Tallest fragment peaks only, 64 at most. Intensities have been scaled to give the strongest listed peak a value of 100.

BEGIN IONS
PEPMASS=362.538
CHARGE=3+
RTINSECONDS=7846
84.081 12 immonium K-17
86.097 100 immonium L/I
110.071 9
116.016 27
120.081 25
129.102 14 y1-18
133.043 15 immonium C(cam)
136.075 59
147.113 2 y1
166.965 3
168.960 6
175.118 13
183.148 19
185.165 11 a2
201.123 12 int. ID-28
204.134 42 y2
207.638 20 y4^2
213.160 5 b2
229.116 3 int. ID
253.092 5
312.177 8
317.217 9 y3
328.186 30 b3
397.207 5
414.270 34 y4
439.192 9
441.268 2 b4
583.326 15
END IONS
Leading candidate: VIDLC(+57.02)APIGK
Reliability: 99%
Mods: carbamidomethylation on C5 | Calculated mass: 1084.5951 Da | Matched intensity: 60% | Backbone bonds with an ion: 7 of 9 | Protein's organism: Pseudomonas putida | Neutral mass: 1084.592 Da | Order taken from the database: V1-I2, C5-A6

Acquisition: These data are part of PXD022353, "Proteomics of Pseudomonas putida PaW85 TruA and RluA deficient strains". Organism: Pseudomonas putida KT2440. Sample conditions: strain: PaW85 (KT2440 isogenic); material: whole cells; genotype: rluA deletion; medium: M9 glucose + casamino acids; time: mid-log phase. Enzyme used for proteolysis: trypsin. Instrument for these spectra: LTQ Orbitrap XL.